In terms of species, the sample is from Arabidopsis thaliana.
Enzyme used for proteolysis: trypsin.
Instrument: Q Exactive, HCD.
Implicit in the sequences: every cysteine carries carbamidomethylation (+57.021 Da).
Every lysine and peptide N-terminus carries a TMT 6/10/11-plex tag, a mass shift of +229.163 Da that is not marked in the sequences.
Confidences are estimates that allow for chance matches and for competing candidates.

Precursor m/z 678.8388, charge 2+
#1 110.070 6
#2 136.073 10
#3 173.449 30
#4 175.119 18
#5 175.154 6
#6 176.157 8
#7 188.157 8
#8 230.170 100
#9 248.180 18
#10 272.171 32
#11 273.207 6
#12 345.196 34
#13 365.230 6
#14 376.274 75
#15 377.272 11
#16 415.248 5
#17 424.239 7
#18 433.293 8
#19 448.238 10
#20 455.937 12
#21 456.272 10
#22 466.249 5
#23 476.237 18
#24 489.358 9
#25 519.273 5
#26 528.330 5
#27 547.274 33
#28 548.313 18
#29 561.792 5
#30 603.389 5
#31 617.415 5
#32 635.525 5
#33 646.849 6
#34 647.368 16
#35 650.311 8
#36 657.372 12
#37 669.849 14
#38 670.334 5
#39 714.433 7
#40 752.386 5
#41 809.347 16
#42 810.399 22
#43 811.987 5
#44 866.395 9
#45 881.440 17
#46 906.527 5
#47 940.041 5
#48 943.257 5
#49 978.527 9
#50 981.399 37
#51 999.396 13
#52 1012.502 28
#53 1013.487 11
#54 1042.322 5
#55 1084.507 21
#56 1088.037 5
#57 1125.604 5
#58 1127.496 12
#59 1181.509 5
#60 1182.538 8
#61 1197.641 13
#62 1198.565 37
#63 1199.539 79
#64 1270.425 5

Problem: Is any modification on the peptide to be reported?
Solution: No reportable modification.

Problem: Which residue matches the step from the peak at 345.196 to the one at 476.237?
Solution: A residue mass of 131.040, that of methionine (M), matches the observed gap of 131.041.

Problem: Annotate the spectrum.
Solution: 376.274 is y1, 810.399 is y5, 881.440 is y6, 345.196 is b1, 476.237 is b2, 547.274 is b3, 809.347 is b5, 981.399 is b7, 448.238 is a2, 519.273 is a3, 230.170 is cleaved tag

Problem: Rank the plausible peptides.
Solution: DMAMMGDK, 0.95

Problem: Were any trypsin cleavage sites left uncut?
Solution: Count: 0.

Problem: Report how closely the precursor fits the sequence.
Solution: Compared with the calculated m/z (678.8399), the error amounts to -1.7 ppm.

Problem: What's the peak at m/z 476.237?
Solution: For m/z 476.237, the assignment is b2: the first 2 residues (DM), charge 1+.